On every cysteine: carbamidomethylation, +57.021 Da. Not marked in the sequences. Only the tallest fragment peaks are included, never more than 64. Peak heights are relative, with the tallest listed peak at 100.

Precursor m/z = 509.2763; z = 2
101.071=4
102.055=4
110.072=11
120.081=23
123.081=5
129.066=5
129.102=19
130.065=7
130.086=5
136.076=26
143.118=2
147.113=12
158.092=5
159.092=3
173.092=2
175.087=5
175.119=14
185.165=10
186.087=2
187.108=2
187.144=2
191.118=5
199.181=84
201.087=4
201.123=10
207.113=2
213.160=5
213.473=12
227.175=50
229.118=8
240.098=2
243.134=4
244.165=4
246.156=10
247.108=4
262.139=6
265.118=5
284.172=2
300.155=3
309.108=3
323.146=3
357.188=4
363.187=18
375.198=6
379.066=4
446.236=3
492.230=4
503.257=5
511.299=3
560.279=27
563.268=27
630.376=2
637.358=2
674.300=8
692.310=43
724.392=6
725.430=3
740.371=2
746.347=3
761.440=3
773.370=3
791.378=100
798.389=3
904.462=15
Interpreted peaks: 147.113 y_1 +K | 262.139 y_2 +D | 363.187 y_3 +T | 492.230 y_4 +E | 563.268 y_5 +A | 692.310 y_6 +E | 791.378 y_7 +V | 904.462 y_8 +L | 227.175 b_2 +LL | 129.102 y_1-H2O | 130.086 y_1-NH3 | 674.300 y_6-H2O | 773.370 y_7-H2O | 637.358 b_6-H2O | 199.181 a_2 | 173.092 int(EA-CO) | 185.165 int(LV-CO) | 201.087 int(EA) | 201.123 int(VE-CO) | 213.160 int(LV) | 229.118 int(VE) | 300.155 int(VEA) | 102.055 imm E
Hits:
1) LLVEAETDK | 99%
Chemical formula: C44H76N10O17
Theoretical neutral mass: 1016.5390 Da
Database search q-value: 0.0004
Precursor neutral mass: 1016.538 Da

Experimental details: Sample origin: Nicotiana benthamiana. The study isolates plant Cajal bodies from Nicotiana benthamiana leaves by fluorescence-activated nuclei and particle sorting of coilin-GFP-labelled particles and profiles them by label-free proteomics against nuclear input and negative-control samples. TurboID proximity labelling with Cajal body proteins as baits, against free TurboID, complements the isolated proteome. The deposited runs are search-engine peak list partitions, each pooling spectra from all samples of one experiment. Experimental condition: material: leaf; extract: streptavidin-enriched biotinylated proteins; treatment: biotin labelling; method: Q Exactive HF, top7; pooled peak list. Digestion protease: trypsin. Where isotope peaks gave a fragment's charge, it was converted to its singly charged m/z.